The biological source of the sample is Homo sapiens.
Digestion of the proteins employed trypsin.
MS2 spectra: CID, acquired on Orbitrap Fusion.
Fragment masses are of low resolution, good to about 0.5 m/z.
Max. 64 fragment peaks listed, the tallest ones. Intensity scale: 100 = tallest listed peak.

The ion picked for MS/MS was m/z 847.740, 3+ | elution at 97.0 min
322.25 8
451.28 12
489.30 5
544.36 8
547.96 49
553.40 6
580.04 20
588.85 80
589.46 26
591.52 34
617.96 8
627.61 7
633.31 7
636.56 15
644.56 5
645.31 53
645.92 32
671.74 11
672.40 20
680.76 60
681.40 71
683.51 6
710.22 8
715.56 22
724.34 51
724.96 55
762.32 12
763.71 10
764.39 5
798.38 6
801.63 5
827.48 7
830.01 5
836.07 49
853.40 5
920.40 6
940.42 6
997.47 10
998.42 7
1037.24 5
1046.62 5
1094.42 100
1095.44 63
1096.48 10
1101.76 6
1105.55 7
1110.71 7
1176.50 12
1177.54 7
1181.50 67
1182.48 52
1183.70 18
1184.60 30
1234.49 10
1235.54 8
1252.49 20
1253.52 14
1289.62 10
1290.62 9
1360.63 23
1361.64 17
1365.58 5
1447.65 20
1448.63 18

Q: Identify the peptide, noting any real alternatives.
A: (tmt)-TSAGSEGTGQALASPGSC(cam)LEEFR 99%

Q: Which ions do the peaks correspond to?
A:
322.25 y2
451.28 y3
489.30 b3
547.96 y9 2+
588.85 b11 2+
591.52 y10 2+
633.31 b5
636.56 b12-H2O 2+
645.31 b12 2+
671.74 b13-H2O 2+
680.76 b13 2+
683.51 y12 2+
715.56 b14-H2O 2+
724.34 b14 2+
762.32 b6
801.63 b16 2+
836.07 b17-H2O 2+
853.40 y6
920.40 b8
940.42 y7
997.47 y8
1094.42 y9
1095.44 y9 isotope
1105.55 b10
1110.71 b21 2+
1176.50 b11
1177.54 b11 isotope
1181.50 y10
1182.48 y10 isotope
1234.49 y11-H2O
1235.54 y11-H2O isotope
1252.49 y11
1253.52 y11 isotope
1289.62 b12
1290.62 b12 isotope
1360.63 b13
1361.64 b13 isotope
1365.58 y12
1447.65 b14
1448.63 b14 isotope

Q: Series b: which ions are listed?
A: b3, b5, b6, b8, b10, b11, b12, b13, b14, b16 and b21.

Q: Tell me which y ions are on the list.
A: y2, y3, y6, y7, y8, y9, y10, y11 and y12.

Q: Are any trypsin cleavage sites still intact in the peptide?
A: Zero missed sites.

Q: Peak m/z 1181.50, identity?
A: Ion: y10. m/z: 1181.50. Corresponds to the last 10 residues (SPGSCLEEFR), charge 1+.